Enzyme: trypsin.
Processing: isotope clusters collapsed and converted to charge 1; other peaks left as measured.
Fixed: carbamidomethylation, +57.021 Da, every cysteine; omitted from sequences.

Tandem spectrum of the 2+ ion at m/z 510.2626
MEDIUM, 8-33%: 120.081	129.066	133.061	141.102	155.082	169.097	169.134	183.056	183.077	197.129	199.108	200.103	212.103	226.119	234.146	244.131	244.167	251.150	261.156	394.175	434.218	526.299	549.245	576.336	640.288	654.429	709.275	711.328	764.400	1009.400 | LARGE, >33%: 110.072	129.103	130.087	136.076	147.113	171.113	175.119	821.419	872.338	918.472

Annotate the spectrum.
147.113 (y1 +K), 261.156 (y2 +N), 576.336 (y5 +TTL), 764.400 (y7 +GM), 821.419 (y8 +G), 918.472 (y9 +P), 199.108 (b2 +TP), 129.103 (y1-H2O), 130.087 (y1-NH3), 244.131 (y2-NH3), 171.113 (a2), 212.103 (int(PGG))

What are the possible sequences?
TPGGMTTLNK (99%)

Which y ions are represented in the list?
y1, y2, y5, y7, y8 and y9.

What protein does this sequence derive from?
Eukaryotic translation initiation factor 3 subunit D (LOC118264749, A0A2H1VFC7, Spodoptera frugiperda), residues 119 to 128; number of other genes with the same peptide: 1.